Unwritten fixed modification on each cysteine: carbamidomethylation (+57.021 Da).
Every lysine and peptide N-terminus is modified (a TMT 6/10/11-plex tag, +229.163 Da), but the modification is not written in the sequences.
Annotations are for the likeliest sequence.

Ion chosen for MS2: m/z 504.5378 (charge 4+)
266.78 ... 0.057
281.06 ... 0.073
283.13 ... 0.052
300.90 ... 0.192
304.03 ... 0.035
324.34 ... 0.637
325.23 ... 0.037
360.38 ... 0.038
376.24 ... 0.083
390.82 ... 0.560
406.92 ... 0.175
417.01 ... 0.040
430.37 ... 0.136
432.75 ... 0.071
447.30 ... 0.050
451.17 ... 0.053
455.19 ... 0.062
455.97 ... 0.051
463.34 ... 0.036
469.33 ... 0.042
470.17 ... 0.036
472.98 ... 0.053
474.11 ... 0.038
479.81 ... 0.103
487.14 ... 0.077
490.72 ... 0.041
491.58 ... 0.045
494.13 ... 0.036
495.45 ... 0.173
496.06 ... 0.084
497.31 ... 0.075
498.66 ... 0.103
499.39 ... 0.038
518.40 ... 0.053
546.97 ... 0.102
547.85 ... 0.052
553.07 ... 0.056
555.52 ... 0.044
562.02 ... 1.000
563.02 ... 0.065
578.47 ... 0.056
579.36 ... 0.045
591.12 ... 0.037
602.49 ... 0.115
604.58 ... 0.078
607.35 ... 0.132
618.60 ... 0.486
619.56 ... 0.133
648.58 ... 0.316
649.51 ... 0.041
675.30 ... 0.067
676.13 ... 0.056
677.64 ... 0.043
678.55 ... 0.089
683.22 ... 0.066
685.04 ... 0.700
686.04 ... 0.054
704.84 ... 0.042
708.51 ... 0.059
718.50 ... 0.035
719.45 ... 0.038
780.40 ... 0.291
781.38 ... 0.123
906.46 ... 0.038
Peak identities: 683.22 (y6), 780.40 (y7), 390.82 (y7++), 447.30 (y8++), 602.49 (y11++), 708.51 (y13++), 300.90 (b3++), 406.92 (b5++), 562.02 (b8++), 618.60 (b9++), 495.45 (y9-H2O++), 781.38 (y7 isotope)
ID: RVDVLPVNLPGEHGQR - almost certain, 99%
Molecular formula: C85[13C]4H148N27[15N]O25
Precursor mass error: -2.7 ppm
Intensity explained: 42%
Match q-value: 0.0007
From protein: Fibronectin (Fn1, P04937)
Location: 937-952
Species: Rattus norvegicus
Precursor neutral mass: 2014.122 Da
Specificity: one end was not made by the enzyme

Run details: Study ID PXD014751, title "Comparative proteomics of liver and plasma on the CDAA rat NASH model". Sample organism: Rattus norvegicus. Experimental condition: strain: Han Wistar (RjHan:WI); time: 12 weeks on diet; diet: CDAA and CSAA animals mixed in one TMT plex. Digestion was done with trypsin. Mass spectrometer: Orbitrap Fusion Lumos. Fragmentation method: CID. Low-resolution MS/MS; allow 0.5 m/z on fragment masses.